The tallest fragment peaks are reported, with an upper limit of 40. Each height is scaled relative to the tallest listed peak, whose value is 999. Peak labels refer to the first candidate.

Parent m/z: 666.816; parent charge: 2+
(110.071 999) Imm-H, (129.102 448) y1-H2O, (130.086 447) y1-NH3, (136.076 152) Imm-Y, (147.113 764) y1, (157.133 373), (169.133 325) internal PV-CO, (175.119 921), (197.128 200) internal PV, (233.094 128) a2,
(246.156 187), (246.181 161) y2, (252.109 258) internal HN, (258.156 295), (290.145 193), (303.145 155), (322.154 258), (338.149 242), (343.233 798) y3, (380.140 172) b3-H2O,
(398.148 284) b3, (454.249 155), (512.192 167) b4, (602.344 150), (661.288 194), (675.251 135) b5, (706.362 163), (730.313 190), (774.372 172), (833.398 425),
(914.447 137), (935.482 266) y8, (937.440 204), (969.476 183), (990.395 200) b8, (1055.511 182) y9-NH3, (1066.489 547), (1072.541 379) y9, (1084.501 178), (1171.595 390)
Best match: MEHNYSVEPVK (high)
Modified residues: none; Calculated monoisotopic mass: 1331.6180 Da; Bond coverage: 7 of 10; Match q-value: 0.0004; Order taken from the database: M1-E2, S6-E8

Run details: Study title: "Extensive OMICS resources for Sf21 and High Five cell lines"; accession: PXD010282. The study's record names Spodoptera frugiperda and Trichoplusia ni. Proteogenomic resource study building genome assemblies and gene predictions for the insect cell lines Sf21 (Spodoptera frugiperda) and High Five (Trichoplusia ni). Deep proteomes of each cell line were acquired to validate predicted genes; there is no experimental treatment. Conditions of this sample: strain: Sf21; material: cells; extract: tryptic peptides, high pH reversed-phase prefractionated; method: MaxQuant Andromeda peak list, HCD FTMS. The proteins had been digested by trypsin. Where isotope peaks gave a fragment's charge, it was converted to its singly charged m/z.